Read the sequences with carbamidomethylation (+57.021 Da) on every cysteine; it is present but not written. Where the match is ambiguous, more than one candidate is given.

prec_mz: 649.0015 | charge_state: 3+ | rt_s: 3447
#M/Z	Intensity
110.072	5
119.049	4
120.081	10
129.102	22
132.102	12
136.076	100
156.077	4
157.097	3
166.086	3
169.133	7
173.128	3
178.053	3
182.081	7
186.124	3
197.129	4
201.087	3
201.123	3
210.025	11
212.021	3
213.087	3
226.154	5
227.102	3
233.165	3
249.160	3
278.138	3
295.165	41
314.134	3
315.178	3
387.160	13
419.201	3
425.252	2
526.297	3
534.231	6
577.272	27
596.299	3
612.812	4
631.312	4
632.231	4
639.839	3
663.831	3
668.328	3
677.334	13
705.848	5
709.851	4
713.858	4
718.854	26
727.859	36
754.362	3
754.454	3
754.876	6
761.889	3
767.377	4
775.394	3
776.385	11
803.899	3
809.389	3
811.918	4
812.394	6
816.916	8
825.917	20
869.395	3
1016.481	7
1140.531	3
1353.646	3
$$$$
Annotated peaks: y1+ +L 132.102 | y2+ +Y 295.165 | b5+ 425.252 | b6+ +T 526.297 | b13++ 612.812 | b14++ +E 677.334 | b15++ +T 727.859 | b16++ +P 776.385 | b17++ +V 825.917 | b14-H2O++ 668.328 | b15-H2O++ 718.854 | b16-H2O++ 767.377 | b17-H2O++ 816.916 | int. PV-CO 169.133 | int. PV 197.129 | int. AE 201.087 | int. PK 226.154 | int. PE 227.102 | int. SPE 314.134 | imm(Y) 136.076
Proposed peptide: AGPKATKSPEEGAETPVYL (very likely)
Mods: none; Elemental formula: C86H137N21O30; Theoretical neutral mass: 1943.9840 Da; Mass error: -0.7 ppm; Bond coverage: 8 of 18; Protein match: Carbonyl reductase [NADPH] 1 (CBR1, P16152); Species: Homo sapiens; Order not fixed by the main ion series: A1-A5, K7-A13

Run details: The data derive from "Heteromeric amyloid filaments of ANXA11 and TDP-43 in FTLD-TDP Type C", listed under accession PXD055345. Taxonomy: Homo sapiens. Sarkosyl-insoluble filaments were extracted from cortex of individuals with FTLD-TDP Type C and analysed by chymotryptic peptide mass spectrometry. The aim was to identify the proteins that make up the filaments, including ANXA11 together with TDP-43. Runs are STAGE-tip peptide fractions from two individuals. Enzyme used for proteolysis: chymotrypsin. Setup: Q Exactive Plus, HCD.